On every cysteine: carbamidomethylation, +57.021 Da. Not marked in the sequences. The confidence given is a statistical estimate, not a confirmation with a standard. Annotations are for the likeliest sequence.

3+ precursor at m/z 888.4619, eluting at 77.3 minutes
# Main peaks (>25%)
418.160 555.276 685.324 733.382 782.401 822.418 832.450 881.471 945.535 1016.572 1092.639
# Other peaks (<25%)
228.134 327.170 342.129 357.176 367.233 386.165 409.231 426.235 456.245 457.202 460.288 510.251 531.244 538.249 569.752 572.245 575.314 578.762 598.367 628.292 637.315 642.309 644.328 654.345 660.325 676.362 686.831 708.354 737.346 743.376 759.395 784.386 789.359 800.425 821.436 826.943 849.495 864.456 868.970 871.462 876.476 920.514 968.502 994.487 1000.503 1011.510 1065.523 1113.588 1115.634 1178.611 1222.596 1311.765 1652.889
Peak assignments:
- y4, 460.288
- y5, 575.314
- y6, 676.362
- y7, 733.382
- y8, 832.450
- y9, 945.535
- y10, 1016.572
- y11, 1115.634
- y13, 1311.765
- y16, 1652.889
- y16²⁺, 826.943
- y17²⁺, 876.476
- b4, 386.165
- b5, 457.202
- b7, 685.324
- b8, 784.386
- b10, 1011.510
- b10-NH3, 994.487
- int GAV, 228.134
- int PED, 342.129
- int EVQ, 357.176
- int PVVA, 367.233
- int PTGAV, 426.235
- int VEVQ, 456.245
- int PEDPV, 538.249
- int PTGAVE, 555.276
- int PEDPVV, 637.315
Shortlist:
  (carb)-SPTGAVEVQVPEDPVVALVGTDATLR [near certain, 99%]
Modifications: carbamylation on the N-terminus
Error: -6.6 ppm
Intensity explained: 50%

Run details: The material is from Homo sapiens. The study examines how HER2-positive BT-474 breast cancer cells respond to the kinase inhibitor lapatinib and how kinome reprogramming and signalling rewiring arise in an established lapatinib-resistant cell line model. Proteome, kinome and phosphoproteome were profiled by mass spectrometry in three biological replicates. Sample details: strain: BT-474; material: cultured breast cancer cells; extract: full proteome, hydrophilic strong anion exchange fractionation; fraction: 12. Proteins were cut into peptides with trypsin. The data were collected using HCD fragmentation.